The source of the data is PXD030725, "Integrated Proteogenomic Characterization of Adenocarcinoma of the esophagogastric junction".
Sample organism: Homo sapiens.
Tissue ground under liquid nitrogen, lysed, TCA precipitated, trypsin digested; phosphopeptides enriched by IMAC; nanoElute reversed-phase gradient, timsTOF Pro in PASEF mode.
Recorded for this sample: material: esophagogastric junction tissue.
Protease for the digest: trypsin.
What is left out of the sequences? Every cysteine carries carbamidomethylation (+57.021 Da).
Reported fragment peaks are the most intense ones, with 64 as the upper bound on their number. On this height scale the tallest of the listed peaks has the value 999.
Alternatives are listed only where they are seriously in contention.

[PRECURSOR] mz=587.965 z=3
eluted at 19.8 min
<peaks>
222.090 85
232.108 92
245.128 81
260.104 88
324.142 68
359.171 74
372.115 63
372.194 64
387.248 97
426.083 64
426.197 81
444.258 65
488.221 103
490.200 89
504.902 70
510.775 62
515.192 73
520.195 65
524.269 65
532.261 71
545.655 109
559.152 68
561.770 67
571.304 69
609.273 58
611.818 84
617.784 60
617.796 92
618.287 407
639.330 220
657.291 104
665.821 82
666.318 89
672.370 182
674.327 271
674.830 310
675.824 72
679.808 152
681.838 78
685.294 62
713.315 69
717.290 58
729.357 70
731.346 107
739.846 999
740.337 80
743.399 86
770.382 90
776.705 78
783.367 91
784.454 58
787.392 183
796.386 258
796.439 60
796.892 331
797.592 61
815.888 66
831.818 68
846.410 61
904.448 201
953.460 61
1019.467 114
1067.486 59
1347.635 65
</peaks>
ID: AVIMLNTDQHNHNVR
Confidence in the match: 0.99
Also possible: -
Modified residues: none | Calculated mass: 1760.8740 Da | Backbone bonds with an ion: 7 of 14 | Measured neutral mass: 1760.873 Da | Specificity: one end was not made by the enzyme
Ion assignments:
- 739.846: y12²⁺
- 796.892: y13²⁺ iso1
- 674.830: y11²⁺ iso1
- 674.327: y11²⁺
- 796.386: y13²⁺
- 639.330: y5
- 904.448: y7
- 787.392: y13-H2O²⁺
- 1019.467: y8
- 666.318: y11-NH3²⁺ iso1
- 743.399: b7
- 665.821: y11-NH3²⁺
- 359.171: int MLN
- 1347.635: y11
- 617.784: y10²⁺
- 609.273: y10-NH3²⁺